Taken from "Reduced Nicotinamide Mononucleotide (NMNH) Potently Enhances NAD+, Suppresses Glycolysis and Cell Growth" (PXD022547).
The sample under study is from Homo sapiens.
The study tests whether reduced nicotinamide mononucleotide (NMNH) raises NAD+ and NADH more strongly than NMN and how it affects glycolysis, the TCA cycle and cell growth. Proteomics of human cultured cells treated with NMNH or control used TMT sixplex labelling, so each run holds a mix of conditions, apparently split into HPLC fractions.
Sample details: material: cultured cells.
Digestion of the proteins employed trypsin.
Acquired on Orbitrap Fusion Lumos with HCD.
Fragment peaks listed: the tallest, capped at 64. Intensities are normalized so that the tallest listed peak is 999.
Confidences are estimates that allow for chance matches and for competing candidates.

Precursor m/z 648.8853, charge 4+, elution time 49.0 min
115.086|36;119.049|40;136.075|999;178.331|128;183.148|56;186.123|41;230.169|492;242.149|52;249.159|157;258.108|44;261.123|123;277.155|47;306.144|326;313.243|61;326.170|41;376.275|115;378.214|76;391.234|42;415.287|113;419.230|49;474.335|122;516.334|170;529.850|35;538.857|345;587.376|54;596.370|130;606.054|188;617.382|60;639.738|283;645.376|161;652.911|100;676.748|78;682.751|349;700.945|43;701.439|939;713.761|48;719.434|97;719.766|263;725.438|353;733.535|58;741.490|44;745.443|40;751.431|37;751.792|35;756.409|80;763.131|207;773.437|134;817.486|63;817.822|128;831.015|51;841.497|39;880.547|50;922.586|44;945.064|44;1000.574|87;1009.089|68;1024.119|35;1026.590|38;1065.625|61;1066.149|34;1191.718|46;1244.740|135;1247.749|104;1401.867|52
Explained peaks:
y1	376.275
y2	733.535
y4²⁺	474.335
y5²⁺	538.857
y6²⁺	596.370
y7²⁺	652.911
y8	1401.867
y8²⁺	701.439
y10³⁺	606.054
y11³⁺	639.738
y12³⁺	682.751
y13³⁺	725.438
y14³⁺	763.131
y15³⁺	817.486
b3	306.144
b4	419.230
y5-H2O²⁺	529.850
a2	115.086
a4	391.234
LQ internal	242.149
YL-CO internal	249.159
QE internal	258.108
YL internal	277.155
PLD internal	326.170
GK[TMT6plex] internal	415.287
TGK[TMT6plex] internal	516.334
ETGK[TMT6plex] internal	645.376
Imm-Y	136.075
intact tag	230.169
y15³⁺ iso1	817.822
Assignment: AAYLQETGK[TMT6plex]PLDETLK[TMT6plex]K[TMT6plex] (0.99)
Theoretical neutral mass: 2591.5143 Da; Precursor error: -0.8 ppm; Matched intensity: 72%; Source protein: Annexin A1 (ANXA1, P04083); Residues: 82-98; Precursor neutral mass: 2591.512 Da; Stretches of unproven order: G8-K9, T14-L15